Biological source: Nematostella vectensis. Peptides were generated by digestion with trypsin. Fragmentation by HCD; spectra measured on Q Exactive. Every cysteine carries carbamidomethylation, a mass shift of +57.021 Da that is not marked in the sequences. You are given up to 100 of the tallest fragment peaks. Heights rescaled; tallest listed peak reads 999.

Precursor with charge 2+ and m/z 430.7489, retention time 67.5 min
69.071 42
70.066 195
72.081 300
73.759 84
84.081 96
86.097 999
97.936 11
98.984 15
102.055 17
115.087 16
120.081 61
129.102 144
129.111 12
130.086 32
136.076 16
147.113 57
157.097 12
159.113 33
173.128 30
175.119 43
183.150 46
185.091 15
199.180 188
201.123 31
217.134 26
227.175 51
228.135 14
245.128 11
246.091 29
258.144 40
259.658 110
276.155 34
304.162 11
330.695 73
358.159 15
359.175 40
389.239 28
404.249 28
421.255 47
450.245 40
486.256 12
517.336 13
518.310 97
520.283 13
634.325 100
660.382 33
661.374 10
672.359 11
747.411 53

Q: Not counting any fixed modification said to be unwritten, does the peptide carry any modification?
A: Modifications to report: none.

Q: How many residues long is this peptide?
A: Length: 7 residues.

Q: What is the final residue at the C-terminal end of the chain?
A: K = lysine.

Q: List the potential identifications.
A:
1. ILNMLEK, 0.99

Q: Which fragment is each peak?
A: 86.097 -> immonium L/I | 199.180 -> a2 | 129.102 -> y1-H2O | 634.325 -> y5 | 84.081 -> immonium K-NH3 | 147.113 -> y1 | 747.411 -> y6 | 227.175 -> b2 | 359.175 -> internal LNM | 258.144 -> y2-H2O | 276.155 -> y2 | 130.086 -> y1-NH3 | 246.091 -> internal NM | 389.239 -> y3 | 102.055 -> immonium E | 228.135 -> internal LN | 520.283 -> y4

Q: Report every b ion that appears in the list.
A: b2.

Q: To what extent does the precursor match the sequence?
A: That is an error of -0.6 ppm, since the calculated m/z is 430.7491.

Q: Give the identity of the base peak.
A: The peak at m/z 86.097 comes from immonium L/I, that is, the immonium ion of leucine or isoleucine.

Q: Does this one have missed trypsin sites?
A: There are none.